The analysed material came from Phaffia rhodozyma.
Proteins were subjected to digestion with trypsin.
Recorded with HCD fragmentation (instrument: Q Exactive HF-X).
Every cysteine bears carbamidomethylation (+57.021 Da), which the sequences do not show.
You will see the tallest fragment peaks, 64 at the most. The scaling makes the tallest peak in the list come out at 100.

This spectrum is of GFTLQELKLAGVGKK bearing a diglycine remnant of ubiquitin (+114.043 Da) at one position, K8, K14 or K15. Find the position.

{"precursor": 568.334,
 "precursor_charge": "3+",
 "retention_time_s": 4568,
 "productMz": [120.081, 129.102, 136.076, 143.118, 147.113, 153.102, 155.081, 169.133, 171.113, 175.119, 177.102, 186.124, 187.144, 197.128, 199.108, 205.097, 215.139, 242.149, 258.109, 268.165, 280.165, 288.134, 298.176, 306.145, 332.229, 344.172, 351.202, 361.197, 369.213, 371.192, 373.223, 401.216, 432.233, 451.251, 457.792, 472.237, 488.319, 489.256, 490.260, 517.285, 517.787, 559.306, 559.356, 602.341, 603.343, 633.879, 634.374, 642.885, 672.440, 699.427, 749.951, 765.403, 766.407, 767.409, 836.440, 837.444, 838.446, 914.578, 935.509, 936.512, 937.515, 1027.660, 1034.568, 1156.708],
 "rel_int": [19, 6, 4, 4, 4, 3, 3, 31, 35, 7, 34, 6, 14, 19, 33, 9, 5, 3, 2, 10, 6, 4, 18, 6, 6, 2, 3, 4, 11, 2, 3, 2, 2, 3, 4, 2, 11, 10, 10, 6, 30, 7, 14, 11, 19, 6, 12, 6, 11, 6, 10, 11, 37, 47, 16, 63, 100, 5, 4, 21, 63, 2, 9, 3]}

ion(s): y5 at 488.319, y6 at 559.356 and y7 at 672.440 | fits: K8 | does not fit: K14. The ion evidence from y5 at 488.319, y6 at 559.356 and y7 at 672.440 matches a modified K8 and not a modification on K15. Modified at K8: GFTLQELK(+114.04)LAGVGKK.

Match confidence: 99%
Ion assignments: 147.11: y1, 332.23: y3, 488.32: y5, 559.36: y6, 672.44: y7, 914.58: y8, 457.79: y8(2+), 1027.66: y9, 1156.71: y10, 642.89: y11(2+), 699.43: y12(2+), 749.95: y13(2+), 205.10: b2, 306.15: b3, 129.10: y1-H2O, 633.88: y11-H2O(2+), 634.37: y11-NH3(2+), 288.13: b3-H2O, 401.22: b4-H2O, 177.10: a2, 242.15: internal-LAG, 371.19: internal-LQE, 472.24: internal-TLQE, 120.08: immonium F
Apparently also in the isolation window: TPVAYIQWR, 2+, precursor 567.31. Ions: 175.12: y1, 199.11: b2, 298.18: b3, 361.20: y2, 369.21: b4, 489.26: y3, 602.34: y4, 765.40: y5, 836.44: y6, 935.51: y7